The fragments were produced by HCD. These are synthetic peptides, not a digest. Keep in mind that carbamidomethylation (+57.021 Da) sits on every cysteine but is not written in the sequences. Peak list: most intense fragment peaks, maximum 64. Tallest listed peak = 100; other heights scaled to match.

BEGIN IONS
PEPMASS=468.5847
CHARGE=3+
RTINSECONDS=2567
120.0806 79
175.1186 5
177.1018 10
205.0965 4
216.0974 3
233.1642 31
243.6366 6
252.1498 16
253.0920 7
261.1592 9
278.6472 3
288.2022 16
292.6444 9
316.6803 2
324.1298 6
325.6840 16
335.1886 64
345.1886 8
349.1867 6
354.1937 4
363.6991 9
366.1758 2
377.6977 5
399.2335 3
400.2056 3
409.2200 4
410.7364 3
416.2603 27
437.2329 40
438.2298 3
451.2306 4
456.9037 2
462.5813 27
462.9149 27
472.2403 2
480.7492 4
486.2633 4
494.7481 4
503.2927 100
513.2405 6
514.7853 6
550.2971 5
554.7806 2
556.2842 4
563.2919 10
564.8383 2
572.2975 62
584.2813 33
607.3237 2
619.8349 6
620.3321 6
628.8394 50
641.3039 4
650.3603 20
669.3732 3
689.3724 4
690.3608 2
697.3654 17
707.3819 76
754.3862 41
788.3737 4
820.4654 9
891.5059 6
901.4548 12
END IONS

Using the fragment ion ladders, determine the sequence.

A neutral mass of 1402.732 Da follows from the precursor at m/z 468.5847 with charge 3+.

In the y series, reading runs from the C-terminus and begins at water plus a proton (19.018):
y1 175.1186: +156.1008 = R
y2 288.2022: +113.0836 = L/I
y3 416.2603: +128.0581 = Q
y4 503.2927: +87.0324 = S
y5 650.3603: +147.0676 = F
y6 707.3819: +57.0216 = G
y7 820.4654: +113.0835 = L/I
y8 891.5059: +71.0405 = A
Last y ion to MH+: 512.23 = a stretch of undetermined residues

b ions read from the N-terminal end; the starting point is a proton (1.007):
b2 261.1592: +260.1519 = a gap that could be F + L/I
b4 513.2405: +252.0813 = a gap that could be D + H
b5 584.2813: +71.0408 = A
b6 697.3654: +113.0841 = L/I
b7 754.3862: +57.0208 = G
b8 901.4548: +147.0686 = F

That gives [260.1519][252.0813]ALGFSQLR; these steps do not settle the rest. Each L may be isoleucine.

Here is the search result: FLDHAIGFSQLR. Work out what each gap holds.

- FL: calculated 260.152, observed 260.1519
- DH: calculated 252.086, observed 252.0813
Peptide mass: 1402.736 Da (calculated).

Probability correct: 0.99
Marked peaks:
mz,ion
120.0806,imm. F
175.1186,y1
177.1018,GF-CO internal
205.0965,GF internal
216.0974,SQ internal
233.1642,a2
243.6366,y4-NH3^2
252.1498,y4^2
253.0920,DH internal
261.1592,b2
288.2022,y2
292.6444,b5^2
316.6803,y5-H2O^2
324.1298,DHA internal
325.6840,y5^2
345.1886,y6-H2O^2
349.1867,b6^2
354.1937,y6^2
366.1758,LDH internal
377.6977,b7^2
399.2335,y3-NH3
410.7364,y7^2
416.2603,y3
451.2306,b8^2
462.5813,parent-H2O^3
462.9149,parent-H2O^3+i
486.2633,y4-NH3
494.7481,b9^2
503.2927,y4
513.2405,b4
514.7853,y9^2
556.2842,a5
563.2919,y10-H2O^2
572.2975,y10^2
584.2813,b5
619.8349,y11-H2O^2
620.3321,y11-NH3^2
628.8394,y11^2
650.3603,y5
669.3732,a6
689.3724,y6-H2O
690.3608,y6-NH3
697.3654,b6
707.3819,y6
754.3862,b7
820.4654,y7
891.5059,y8
901.4548,b8